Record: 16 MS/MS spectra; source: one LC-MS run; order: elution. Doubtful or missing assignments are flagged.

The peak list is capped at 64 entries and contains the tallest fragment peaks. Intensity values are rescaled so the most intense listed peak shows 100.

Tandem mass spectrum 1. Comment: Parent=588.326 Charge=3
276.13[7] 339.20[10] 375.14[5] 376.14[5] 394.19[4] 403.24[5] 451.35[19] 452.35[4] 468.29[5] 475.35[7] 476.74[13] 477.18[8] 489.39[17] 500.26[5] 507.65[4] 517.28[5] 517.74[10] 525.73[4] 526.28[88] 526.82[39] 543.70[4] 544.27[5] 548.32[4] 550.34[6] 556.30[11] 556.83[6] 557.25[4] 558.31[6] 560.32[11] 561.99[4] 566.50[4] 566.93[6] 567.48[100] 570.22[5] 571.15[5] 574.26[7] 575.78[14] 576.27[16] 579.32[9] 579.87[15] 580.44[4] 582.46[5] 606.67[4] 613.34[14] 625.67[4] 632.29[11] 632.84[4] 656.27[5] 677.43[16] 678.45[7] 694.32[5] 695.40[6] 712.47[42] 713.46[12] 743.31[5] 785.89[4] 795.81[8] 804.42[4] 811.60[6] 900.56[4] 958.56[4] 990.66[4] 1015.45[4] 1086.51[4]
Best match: VSQGQLVVM(ox)QPEK(tmtpro)
ID confidence: near certain
Fragment annotation: 339.20 y(3)²⁺; 403.24 y(4)²⁺; 451.35 y(1); 452.35 y(1)+i; 476.74 y(5)²⁺; 500.26 b(5); 517.74 y(6)-NH3²⁺ or y(6)-H2O²⁺; 526.28 y(6)²⁺; 576.27 y(7)²⁺; 613.34 b(6); 632.29 y(8)²⁺; 677.43 y(3); 678.45 y(3)+i; 695.40 b(7)-NH3; 712.47 b(7); 713.46 b(7)+i; 811.60 b(8); 958.56 b(9); 1086.51 b(10)

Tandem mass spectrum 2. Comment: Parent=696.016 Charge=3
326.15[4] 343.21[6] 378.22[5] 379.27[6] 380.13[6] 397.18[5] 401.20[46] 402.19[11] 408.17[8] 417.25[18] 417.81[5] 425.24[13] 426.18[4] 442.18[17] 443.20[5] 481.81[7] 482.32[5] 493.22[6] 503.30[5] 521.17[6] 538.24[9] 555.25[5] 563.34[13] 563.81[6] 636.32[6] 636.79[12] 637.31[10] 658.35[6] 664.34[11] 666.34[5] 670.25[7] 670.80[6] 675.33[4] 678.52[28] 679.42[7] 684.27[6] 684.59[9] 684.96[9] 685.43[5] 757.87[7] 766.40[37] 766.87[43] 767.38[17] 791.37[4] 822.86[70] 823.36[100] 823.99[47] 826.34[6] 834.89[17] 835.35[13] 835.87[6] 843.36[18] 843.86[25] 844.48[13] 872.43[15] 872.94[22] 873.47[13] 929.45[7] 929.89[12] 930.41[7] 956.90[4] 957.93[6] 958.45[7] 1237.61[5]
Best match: NGGNVLQMM(ox)YEK(tmtpro)PER
ID confidence: very likely
Alternative assignments: NGGNVLQM(ox)MYEK(tmtpro)PER (long shot)
The fragments leave the site open.
Fragment annotation for the first candidate: 326.15 b(4)-NH3; 343.21 b(4); 401.20 y(3); 402.19 y(3)+i; 417.25 y(4)²⁺; 425.24 b(5)-NH3 or y(7)³⁺; 442.18 b(5); 443.20 b(5)+i; 538.24 b(6)-NH3; 555.25 b(6); 636.79 y(7)²⁺; 666.34 b(7)-NH3; 766.87 y(9)²⁺; 823.36 y(10)²⁺; 834.89 b(12)-NH3²⁺ or b(12)-H2O²⁺; 843.86 b(12)²⁺; 872.94 y(11)²⁺; 929.89 y(12)²⁺; 957.93 y(13)²⁺

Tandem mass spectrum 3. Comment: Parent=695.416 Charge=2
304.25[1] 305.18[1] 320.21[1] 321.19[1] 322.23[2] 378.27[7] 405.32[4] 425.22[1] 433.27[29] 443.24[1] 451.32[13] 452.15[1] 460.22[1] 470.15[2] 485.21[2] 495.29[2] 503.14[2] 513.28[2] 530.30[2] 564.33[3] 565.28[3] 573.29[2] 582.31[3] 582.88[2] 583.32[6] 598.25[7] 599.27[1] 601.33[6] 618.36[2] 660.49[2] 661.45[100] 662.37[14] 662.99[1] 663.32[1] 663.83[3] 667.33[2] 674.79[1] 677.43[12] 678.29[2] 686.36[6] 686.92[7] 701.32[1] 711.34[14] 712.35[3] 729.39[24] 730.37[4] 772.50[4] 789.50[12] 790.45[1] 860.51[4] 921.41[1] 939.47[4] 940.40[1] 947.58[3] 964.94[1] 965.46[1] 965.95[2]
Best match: LLSESAQPLK(tmtpro)
ID confidence: near certain
Fragment annotation: 433.27 y(1)-H2O; 451.32 y(1); 452.15 y(1)+i; 564.33 y(2); 582.31 y(8)²⁺; 583.32 b(6)-H2O; 601.33 b(6); 661.45 y(3); 662.37 y(3)+i; 686.36 precursor-H2O²⁺; 711.34 b(7)-H2O; 729.39 b(7); 730.37 b(7)+i; 772.50 y(4)-NH3; 789.50 y(4); 790.45 y(4)+i; 860.51 y(5); 939.47 b(9); 940.40 b(9)+i; 947.58 y(6)

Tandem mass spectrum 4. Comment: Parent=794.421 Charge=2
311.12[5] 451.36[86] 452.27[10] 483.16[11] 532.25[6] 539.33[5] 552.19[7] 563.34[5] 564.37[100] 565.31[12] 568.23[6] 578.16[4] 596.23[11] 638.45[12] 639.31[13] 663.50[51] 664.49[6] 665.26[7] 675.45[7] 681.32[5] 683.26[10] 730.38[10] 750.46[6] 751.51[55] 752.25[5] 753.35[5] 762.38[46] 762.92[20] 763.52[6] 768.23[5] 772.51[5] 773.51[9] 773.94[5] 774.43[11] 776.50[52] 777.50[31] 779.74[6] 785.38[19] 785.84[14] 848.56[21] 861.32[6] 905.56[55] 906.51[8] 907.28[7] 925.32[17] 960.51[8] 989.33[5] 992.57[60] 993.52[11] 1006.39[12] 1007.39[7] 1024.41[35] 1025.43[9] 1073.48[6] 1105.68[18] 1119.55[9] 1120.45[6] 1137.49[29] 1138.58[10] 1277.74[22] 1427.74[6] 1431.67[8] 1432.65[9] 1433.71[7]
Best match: YM(ox)GDLSGGQVLK(tmtpro)
ID confidence: near certain
Fragment annotation: 311.12 b(2); 451.36 y(1); 452.27 y(1)+i; 483.16 b(4); 564.37 y(2); 565.31 y(2)+i; 568.23 a(5); 578.16 b(5)-H2O; 596.23 b(5); 639.31 y(10)²⁺; 663.50 y(3); 664.49 y(3)+i; 665.26 b(6)-H2O; 683.26 b(6); 773.51 y(4)-H2O; 774.43 y(4)-NH3; 785.38 precursor-H2O²⁺; 848.56 y(5); 905.56 y(6); 906.51 y(6)+i; 925.32 b(9); 992.57 y(7); 993.52 y(7)+i; 1006.39 b(10)-H2O; 1024.41 b(10); 1025.43 b(10)+i; 1105.68 y(8); 1119.55 b(11)-H2O; 1137.49 b(11); 1138.58 b(11)+i; 1277.74 y(10)

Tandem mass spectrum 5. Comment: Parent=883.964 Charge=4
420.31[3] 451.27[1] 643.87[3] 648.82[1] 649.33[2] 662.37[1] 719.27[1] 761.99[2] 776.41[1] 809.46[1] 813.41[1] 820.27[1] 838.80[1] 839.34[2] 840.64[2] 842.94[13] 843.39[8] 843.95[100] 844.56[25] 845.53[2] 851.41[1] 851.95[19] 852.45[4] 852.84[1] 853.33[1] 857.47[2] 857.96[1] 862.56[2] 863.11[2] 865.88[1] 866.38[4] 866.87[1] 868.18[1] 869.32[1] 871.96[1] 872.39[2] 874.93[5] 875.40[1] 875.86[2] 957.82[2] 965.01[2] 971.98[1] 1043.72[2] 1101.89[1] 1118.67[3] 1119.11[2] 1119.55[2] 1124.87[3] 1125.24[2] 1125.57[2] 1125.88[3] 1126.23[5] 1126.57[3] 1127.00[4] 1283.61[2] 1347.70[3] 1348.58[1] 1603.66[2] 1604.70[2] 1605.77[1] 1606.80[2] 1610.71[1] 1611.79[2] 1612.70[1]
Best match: (tmtpro)-K(tmtpro)QVC(cam)GDSIK(tmtpro)PEETEQEVAADETR picked at isotope +1
ID confidence: toss-up
Fragment annotation: 1118.67 y(17)²⁺; 1124.87 b(4)

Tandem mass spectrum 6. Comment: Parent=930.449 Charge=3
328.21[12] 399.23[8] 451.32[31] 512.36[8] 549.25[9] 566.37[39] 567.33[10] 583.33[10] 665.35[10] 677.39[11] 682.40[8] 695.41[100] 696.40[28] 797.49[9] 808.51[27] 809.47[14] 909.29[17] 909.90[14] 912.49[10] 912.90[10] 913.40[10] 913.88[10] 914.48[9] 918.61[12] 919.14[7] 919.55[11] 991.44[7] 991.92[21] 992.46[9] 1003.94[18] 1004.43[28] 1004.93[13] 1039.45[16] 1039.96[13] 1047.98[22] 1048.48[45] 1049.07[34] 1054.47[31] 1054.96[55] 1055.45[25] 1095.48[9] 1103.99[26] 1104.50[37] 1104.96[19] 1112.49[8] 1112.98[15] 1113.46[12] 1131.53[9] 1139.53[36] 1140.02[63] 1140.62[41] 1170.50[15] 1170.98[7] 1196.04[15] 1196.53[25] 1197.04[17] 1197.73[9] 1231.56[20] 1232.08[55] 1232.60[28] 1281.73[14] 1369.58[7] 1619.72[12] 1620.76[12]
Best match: NNVAIAVTYNHDGSYSM(ox)QIEDK(tmtpro)
ID confidence: near certain
Fragment annotation: 328.21 b(3); 399.23 b(4); 451.32 y(1); 512.36 b(5); 549.25 y(2)-NH3; 566.37 y(2); 567.33 y(2)+i; 583.33 b(6); 665.35 b(7)-NH3; 677.39 y(3)-H2O; 682.40 b(7); 695.41 y(3); 696.40 y(3)+i; 808.51 y(4); 809.47 y(4)+i; 991.92 b(18)²⁺; 1004.43 y(14)²⁺; 1048.48 b(19)²⁺; 1054.96 y(15)²⁺; 1104.50 y(16)²⁺; 1112.98 b(20)²⁺; 1140.02 y(17)²⁺; 1170.50 y(7) or b(21)²⁺; 1196.53 y(18)²⁺; 1232.08 y(19)²⁺; 1369.58 b(13); 1619.72 b(15); 1620.76 b(15)+i

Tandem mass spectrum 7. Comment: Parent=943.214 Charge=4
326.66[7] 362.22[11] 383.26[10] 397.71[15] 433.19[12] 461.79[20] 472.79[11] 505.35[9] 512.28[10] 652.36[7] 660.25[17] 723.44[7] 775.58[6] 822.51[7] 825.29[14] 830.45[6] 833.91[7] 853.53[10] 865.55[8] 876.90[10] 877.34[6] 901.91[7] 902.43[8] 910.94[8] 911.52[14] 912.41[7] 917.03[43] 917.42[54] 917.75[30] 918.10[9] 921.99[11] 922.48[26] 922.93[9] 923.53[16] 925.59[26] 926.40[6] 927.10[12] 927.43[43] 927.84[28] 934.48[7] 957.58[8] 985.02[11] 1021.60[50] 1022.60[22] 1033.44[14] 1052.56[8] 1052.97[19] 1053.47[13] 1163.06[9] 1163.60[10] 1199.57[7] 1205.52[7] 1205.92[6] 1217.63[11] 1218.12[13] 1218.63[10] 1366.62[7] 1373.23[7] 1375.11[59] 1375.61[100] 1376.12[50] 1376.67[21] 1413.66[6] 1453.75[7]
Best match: (tmtpro)-SIM(ox)AAAGVPVVEGYHGEDQSDQC(triox)LK(tmtpro)EHAR
ID confidence: likely
Fragment annotation: 383.26 y(3); 472.79 y(5)²⁺; 505.35 b(2); 512.28 y(4); 652.36 b(3); 723.44 b(4); 865.55 b(6); 902.43 b(15)²⁺; 917.42 y(21)³⁺; 922.48 b(7); 1021.60 b(8); 1022.60 b(8)+i; 1052.56 b(18)²⁺; 1053.47 y(15)²⁺; 1163.06 y(17)²⁺; 1217.63 b(10) or b(21)²⁺; 1375.61 y(21)²⁺; 1413.66 b(24)²⁺

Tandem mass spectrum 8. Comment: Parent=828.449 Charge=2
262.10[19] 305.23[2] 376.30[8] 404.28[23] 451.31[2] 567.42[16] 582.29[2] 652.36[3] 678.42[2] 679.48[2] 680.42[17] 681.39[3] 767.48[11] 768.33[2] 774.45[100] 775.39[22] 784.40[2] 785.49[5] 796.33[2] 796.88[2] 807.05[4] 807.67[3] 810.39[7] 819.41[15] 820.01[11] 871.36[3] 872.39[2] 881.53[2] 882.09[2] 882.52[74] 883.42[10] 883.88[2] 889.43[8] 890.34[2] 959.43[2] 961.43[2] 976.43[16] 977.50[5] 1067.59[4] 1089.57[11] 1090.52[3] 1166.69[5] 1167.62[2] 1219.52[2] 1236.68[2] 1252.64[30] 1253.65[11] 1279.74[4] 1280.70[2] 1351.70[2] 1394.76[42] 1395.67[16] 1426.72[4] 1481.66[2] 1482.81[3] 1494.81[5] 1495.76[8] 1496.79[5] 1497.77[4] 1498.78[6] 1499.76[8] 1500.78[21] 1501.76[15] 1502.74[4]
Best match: (tmtpro)-VYISN(deam)GQVLDSR
ID confidence: very likely
Alternative assignments: (tmtpro)-VYISNGQ(deam)VLDSR (long shot)
The fragments leave the site open.
Fragment annotation for the first candidate: 262.10 y(2); 376.30 a(1); 404.28 b(1); 567.42 b(2); 652.36 a(3); 680.42 b(3); 681.39 b(3)+i; 767.48 b(4); 768.33 b(4)+i; 774.45 y(7); 775.39 y(7)+i; 819.41 precursor-H2O²⁺; 871.36 y(8)-H2O; 882.52 b(5); 883.42 b(5)+i; 889.43 y(8); 890.34 y(8)+i; 976.43 y(9); 977.50 y(9)+i; 1067.59 b(7); 1089.57 y(10); 1090.52 y(10)+i; 1166.69 b(8); 1167.62 b(8)+i; 1252.64 y(11); 1253.65 y(11)+i; 1279.74 b(9); 1280.70 b(9)+i; 1394.76 b(10); 1395.67 b(10)+i

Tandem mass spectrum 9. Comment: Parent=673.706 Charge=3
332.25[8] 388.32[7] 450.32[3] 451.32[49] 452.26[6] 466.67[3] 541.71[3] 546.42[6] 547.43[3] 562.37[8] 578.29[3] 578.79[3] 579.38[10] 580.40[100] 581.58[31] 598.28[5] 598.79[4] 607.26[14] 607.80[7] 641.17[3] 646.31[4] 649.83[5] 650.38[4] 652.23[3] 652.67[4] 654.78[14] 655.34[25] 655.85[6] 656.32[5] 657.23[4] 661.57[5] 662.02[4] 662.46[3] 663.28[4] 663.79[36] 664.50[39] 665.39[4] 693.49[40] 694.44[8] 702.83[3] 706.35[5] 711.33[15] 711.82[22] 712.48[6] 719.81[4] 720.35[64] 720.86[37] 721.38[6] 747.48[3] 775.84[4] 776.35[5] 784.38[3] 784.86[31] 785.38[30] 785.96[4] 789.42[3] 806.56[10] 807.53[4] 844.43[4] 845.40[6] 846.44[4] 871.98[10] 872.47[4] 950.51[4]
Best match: K(tmtpro)SFNDDAMLIEK(tmtpro)
ID confidence: toss-up
Alternative assignments: (tmtpro)-KSFNDDAMLIEK(tmtpro) (long shot)
The fragments leave the site open.
Fragment annotation for the first candidate: 451.32 y(1); 452.26 y(1)+i; 580.40 y(2); 581.58 y(2)+i; 607.26 b(8)²⁺; 654.78 b(9)-H2O²⁺; 663.79 b(9)²⁺; 693.49 y(3); 694.44 y(3)+i; 711.33 b(10)-H2O²⁺; 720.35 b(10)²⁺; 784.86 b(11)²⁺; 806.56 y(4); 807.53 y(4)+i

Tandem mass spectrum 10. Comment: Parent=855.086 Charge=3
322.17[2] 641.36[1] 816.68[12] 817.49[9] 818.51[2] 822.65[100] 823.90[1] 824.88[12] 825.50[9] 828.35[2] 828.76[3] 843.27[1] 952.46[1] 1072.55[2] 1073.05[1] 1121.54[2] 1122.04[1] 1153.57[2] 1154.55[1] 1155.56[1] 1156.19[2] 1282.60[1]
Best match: (tmtpro)-ELSNS(ph)PLRENSFGSPLEFR
ID confidence: toss-up
Alternative assignments: (tmtpro)-ELS(ph)NSPLRENSFGSPLEFR (toss-up)
The fragments leave the site open.
Fragment annotation for the first candidate: 816.68 y(14)-NH3²⁺; 822.65 precursor-H3PO4³⁺; 824.88 y(14)²⁺; 1153.57 y(10); 1154.55 y(10)+i; 1282.60 y(11)

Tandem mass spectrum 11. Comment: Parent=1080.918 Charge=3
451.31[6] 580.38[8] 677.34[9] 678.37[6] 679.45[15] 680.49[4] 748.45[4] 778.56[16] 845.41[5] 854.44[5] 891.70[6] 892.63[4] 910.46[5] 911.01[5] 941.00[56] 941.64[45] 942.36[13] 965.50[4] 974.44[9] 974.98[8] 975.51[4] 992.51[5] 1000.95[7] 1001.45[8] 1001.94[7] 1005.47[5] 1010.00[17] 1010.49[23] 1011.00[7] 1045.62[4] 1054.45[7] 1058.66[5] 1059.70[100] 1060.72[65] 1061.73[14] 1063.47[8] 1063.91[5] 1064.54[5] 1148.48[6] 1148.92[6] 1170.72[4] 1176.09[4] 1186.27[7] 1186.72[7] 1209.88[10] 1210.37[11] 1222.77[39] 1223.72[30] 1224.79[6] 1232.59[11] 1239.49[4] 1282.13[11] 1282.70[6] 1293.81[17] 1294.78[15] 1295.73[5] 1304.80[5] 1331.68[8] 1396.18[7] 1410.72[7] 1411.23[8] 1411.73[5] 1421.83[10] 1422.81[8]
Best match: K(tmtpro)EEENASVIDSAELQAYPALVVEK(tmtpro)
ID confidence: very likely
Alternative assignments: (tmtpro)-KEEENASVIDSAELQAYPALVVEK(tmtpro) (long shot)
The fragments leave the site open.
Fragment annotation for the first candidate: 451.31 y(1); 580.38 y(2); 679.45 y(3); 680.49 y(3)+i; 778.56 y(4); 891.70 y(5); 892.63 y(5)+i; 910.46 b(14)²⁺; 965.50 b(15)-H2O²⁺; 974.44 b(15)²⁺; 1005.47 b(6); 1010.49 b(16)²⁺; 1059.70 y(7); 1060.72 y(7)+i; 1222.77 y(8); 1223.72 y(8)+i; 1232.59 b(20)²⁺; 1282.13 b(21)²⁺; 1293.81 y(9); 1294.78 y(9)+i; 1304.80 b(9); 1421.83 y(10); 1422.81 y(10)+i

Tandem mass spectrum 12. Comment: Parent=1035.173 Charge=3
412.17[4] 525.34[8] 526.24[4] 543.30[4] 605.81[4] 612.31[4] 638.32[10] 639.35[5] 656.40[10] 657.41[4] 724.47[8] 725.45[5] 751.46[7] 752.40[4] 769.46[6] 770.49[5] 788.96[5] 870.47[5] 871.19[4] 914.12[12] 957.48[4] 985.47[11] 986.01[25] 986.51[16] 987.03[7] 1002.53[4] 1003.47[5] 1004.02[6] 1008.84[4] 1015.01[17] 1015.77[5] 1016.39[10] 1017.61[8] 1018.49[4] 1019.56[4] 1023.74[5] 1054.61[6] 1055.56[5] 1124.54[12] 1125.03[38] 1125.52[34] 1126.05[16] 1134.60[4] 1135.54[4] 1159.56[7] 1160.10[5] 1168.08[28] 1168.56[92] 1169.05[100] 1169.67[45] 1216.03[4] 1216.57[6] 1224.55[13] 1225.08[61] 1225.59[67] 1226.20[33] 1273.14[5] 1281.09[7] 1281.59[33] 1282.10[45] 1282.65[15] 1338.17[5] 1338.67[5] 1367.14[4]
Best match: LSDGGLLLSYDGSSYTTYMK(tmtpro)EEVDR
ID confidence: very likely
Fragment annotation: 412.17 b(5)-H2O; 525.34 b(6)-H2O; 526.24 b(6)-H2O+i; 543.30 b(6); 605.81 y(7)²⁺; 638.32 b(7)-H2O or y(13)³⁺; 656.40 b(7); 657.41 b(7)+i; 751.46 b(8)-H2O; 752.40 b(8)-H2O+i; 769.46 b(8); 985.47 y(14)²⁺; 1019.56 b(10); 1124.54 y(16)²⁺; 1134.60 b(11); 1168.08 y(17)²⁺; 1224.55 y(18)²⁺; 1281.59 y(19)²⁺

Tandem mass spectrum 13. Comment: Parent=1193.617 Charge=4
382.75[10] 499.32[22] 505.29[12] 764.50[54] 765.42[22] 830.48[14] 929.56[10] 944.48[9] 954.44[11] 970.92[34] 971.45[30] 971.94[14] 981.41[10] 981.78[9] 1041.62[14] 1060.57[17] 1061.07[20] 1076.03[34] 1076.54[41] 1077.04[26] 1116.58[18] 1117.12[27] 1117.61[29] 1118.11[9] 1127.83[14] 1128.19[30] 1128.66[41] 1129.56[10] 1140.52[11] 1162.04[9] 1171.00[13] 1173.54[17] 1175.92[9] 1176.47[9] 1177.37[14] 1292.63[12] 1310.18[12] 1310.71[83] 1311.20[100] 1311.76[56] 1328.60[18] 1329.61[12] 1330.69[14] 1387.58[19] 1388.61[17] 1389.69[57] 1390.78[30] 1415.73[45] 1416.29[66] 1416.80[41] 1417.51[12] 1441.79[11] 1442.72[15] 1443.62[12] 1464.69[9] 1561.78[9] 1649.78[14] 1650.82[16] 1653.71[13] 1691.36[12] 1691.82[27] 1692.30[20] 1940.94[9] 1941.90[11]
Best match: (tmtpro)-SIPVEVDESEPYPSQLLK(tmtpro)PIPEYSPEEESEPPAPNIR picked at isotope +1
ID confidence: very likely
Fragment annotation: 382.75 y(7)²⁺; 499.32 y(4); 505.29 b(2); 764.50 y(7); 765.42 y(7)+i; 830.48 b(5); 929.56 b(6); 970.92 y(17)²⁺; 1041.62 y(25)³⁺; 1076.03 y(19)²⁺; 1128.19 y(27)³⁺; 1171.00 y(28)³⁺; 1173.54 b(8); 1292.63 y(20)²⁺; 1311.20 b(18)²⁺; 1389.69 b(10); 1390.78 b(10)+i; 1416.29 b(20)²⁺; 1464.69 y(13); 1561.78 y(25)²⁺; 1649.78 b(12); 1650.82 b(12)+i; 1653.71 b(24)²⁺; 1691.82 y(27)²⁺; 1940.94 y(17); 1941.90 y(17)+i

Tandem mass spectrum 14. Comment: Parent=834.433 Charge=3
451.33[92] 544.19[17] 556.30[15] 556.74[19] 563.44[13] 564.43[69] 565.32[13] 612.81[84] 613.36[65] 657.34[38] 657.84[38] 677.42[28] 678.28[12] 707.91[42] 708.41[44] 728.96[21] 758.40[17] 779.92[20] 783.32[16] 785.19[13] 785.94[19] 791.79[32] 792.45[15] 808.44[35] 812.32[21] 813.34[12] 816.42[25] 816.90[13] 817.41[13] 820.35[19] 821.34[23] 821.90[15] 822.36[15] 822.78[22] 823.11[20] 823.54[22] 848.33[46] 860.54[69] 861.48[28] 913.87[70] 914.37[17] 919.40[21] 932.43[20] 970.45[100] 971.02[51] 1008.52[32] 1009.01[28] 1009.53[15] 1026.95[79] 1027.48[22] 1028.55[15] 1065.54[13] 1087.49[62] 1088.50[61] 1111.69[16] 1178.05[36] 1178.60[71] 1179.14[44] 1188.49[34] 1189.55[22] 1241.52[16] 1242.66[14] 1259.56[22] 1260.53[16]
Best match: (tmtpro)-IIEEAPATIATPAVFEHMEQ
ID confidence: very likely
Fragment annotation: 544.19 y(4); 657.84 b(10)²⁺; 707.91 b(11)²⁺; 791.79 b(13)²⁺; 820.35 y(6); 821.34 y(15)²⁺; 860.54 b(5); 861.48 b(5)+i; 919.40 y(7); 1087.49 y(9); 1111.69 b(8)-H2O; 1178.60 b(19)²⁺; 1188.49 y(10); 1189.55 y(10)+i; 1259.56 y(11); 1260.53 y(11)+i

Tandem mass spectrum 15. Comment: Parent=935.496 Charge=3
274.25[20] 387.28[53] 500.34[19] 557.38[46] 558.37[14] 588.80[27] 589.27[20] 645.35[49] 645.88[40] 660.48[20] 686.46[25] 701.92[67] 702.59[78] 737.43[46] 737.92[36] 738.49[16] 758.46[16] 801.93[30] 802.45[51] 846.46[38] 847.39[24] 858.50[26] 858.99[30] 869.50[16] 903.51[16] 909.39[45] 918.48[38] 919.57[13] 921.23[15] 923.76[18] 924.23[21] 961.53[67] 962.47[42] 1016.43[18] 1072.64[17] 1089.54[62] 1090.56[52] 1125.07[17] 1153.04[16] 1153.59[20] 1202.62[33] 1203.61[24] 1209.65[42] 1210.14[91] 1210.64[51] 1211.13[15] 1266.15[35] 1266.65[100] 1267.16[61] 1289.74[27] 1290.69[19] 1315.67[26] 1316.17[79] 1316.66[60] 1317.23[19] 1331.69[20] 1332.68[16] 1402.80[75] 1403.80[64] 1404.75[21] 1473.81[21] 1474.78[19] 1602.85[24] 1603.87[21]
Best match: (tmtpro)-NQLEQ(deam)ELELSRRLLNQSEGSR
ID confidence: long shot
Alternative assignments: (tmtpro)-NQ(deam)LEQELELSRRLLNQSEGSR (long shot); (tmtpro)-N(deam)QLEQELELSRRLLNQSEGSR (long shot)
The fragments leave the site open.
Fragment annotation for the first candidate: 274.25 b(2)²⁺; 387.28 y(10)³⁺; 660.48 b(3); 701.92 y(12)²⁺; 758.46 y(13)²⁺; 918.48 b(5); 919.57 b(5)+i; 1289.74 b(8); 1290.69 b(8)+i; 1316.17 b(20)²⁺; 1402.80 y(12) or b(9)

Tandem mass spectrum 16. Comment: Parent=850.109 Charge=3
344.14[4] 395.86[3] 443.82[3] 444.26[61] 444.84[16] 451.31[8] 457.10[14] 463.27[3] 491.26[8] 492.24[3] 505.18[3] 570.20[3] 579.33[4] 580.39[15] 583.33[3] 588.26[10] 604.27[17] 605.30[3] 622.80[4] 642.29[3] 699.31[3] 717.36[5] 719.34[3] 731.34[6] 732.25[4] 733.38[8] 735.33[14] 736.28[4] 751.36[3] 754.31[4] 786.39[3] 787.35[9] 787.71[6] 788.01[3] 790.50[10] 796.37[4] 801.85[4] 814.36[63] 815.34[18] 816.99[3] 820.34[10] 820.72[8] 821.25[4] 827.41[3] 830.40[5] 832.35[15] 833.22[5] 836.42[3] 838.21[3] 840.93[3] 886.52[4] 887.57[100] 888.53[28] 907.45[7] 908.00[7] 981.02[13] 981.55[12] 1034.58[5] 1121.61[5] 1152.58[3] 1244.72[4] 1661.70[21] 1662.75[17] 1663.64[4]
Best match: EDPFVFIPEDDPLFPPIEK(tmtpro)
ID confidence: near certain
Fragment annotation: 395.86 y(4)²⁺; 444.26 y(5)²⁺; 451.31 y(1); 570.20 b(5)-H2O; 580.39 y(2); 588.26 b(5); 717.36 b(6)-H2O; 735.33 b(6); 736.28 b(6)+i; 790.50 y(4); 820.34 a(7); 830.40 b(7)-H2O; 887.57 y(5); 888.53 y(5)+i; 907.45 y(13)²⁺; 981.02 y(14)²⁺; 1034.58 y(6); 1152.58 y(17)²⁺; 1244.72 y(8); 1661.70 b(14); 1662.75 b(14)+i

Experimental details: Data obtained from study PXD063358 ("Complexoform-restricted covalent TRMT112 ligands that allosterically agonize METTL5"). The specimen is from Homo sapiens. Experimental condition: strain: Ramos; material: cells; extract: streptavidin enrichment of probe-labelled proteins (protein-directed ABPP); method: TMT multiplex, MS3, Orbitrap; multiplexed conditions: DMSO or competitors FWG-1A, FWG-1B, FWG-2A, FWG-2B (50 µM, 3 h) followed by alkyne probes FWG-3A, FWG-3B, FWG-4A, FWG-4B (10 µM, 1 h); fraction: 06. For digestion, trypsin was used. The method of fragmentation was CID. Low-resolution MS/MS; allow 0.5 m/z on fragment masses.